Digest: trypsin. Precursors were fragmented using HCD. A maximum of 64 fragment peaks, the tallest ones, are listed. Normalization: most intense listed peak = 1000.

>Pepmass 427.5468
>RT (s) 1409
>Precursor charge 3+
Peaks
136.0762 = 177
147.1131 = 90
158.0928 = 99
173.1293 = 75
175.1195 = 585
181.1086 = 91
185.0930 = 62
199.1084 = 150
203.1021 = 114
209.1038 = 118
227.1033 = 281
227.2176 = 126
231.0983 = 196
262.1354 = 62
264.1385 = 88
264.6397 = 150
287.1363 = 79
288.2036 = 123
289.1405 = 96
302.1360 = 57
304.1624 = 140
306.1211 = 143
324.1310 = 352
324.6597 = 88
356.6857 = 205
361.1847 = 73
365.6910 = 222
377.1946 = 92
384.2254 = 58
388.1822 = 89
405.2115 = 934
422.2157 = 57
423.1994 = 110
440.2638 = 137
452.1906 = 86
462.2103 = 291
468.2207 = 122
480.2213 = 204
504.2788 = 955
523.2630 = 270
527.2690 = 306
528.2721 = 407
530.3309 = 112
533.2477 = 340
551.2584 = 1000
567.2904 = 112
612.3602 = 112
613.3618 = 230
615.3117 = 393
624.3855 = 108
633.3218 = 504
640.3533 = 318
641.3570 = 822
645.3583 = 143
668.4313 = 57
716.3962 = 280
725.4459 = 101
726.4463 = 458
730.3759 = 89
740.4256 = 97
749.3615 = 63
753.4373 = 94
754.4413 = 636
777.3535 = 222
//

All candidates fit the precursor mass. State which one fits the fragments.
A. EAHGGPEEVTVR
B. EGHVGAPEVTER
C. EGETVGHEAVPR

The answer is B, EGHVGAPEVTER.

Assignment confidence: 0.99
Fragment matches: 158.0928 [y1-17], 175.1195 [y1], 199.1084 [int PE-28], 203.1021 [int TE-28], 227.1033 [int PE], 231.0983 [int TE], 287.1363 [y2-17], 304.1624 [y2], 306.1211 [b3-18], 324.1310 [b3], 324.6597 [b7(2+)], 356.6857 [y6-18(2+)], 365.6910 [y6(2+)], 388.1822 [y3-17], 405.2115 [y3], 423.1994 [b4], 462.2103 [b5-18], 480.2213 [b5], 504.2788 [y4], 523.2630 [a6], 533.2477 [b6-18], 551.2584 [b6], 567.2904 [y11-18(2+)], 615.3117 [y5-18], 633.3218 [y5], 730.3759 [y6], 749.3615 [a8], 777.3535 [b8]